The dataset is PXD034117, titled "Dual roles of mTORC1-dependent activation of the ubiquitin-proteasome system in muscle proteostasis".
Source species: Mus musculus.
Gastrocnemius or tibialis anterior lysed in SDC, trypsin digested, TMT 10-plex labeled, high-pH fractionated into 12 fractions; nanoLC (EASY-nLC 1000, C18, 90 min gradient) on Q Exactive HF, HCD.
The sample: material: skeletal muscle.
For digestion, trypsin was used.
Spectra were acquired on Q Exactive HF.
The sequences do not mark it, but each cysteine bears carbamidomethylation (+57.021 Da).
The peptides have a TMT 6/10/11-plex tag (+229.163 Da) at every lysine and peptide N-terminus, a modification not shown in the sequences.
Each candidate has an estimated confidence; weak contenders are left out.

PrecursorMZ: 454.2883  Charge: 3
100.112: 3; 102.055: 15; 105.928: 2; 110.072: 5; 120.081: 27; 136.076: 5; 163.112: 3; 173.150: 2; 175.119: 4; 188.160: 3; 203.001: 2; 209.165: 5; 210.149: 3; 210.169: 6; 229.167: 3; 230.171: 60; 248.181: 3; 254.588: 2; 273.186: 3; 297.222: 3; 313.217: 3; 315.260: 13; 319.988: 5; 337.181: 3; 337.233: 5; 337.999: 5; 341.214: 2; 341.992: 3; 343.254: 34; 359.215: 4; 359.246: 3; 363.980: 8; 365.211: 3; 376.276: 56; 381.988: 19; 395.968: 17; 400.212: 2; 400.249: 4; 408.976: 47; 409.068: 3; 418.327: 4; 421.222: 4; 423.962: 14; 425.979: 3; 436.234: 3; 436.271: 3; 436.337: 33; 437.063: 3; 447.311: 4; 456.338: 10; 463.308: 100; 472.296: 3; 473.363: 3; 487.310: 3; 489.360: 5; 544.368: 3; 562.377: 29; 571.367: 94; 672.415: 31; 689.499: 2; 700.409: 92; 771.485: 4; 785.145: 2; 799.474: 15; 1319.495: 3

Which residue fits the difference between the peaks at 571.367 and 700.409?
Difference 129.042, in line with glutamate (E) (residue mass 129.043).

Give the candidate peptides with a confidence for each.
{"IIDEVVSK": "99%"}

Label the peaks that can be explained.
y1 +K 376.276
y2 +S 463.308
y3 +V 562.377
b1 +I 343.254
b2 +I 456.338
b3 +D 571.367
b4 +E 700.409
b5 +V 799.474
y1-NH3 359.246
y3-H2O 544.368
a1 315.260
a4 672.415
a5 771.485
imm. E 102.055
cleaved tag 230.171

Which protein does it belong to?
BAG family molecular chaperone regulator 2 (Bag2, Q91YN9), residues 116 to 123.

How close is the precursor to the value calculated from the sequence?
The m/z should be 454.2866 in theory, so the error is +3.8 ppm.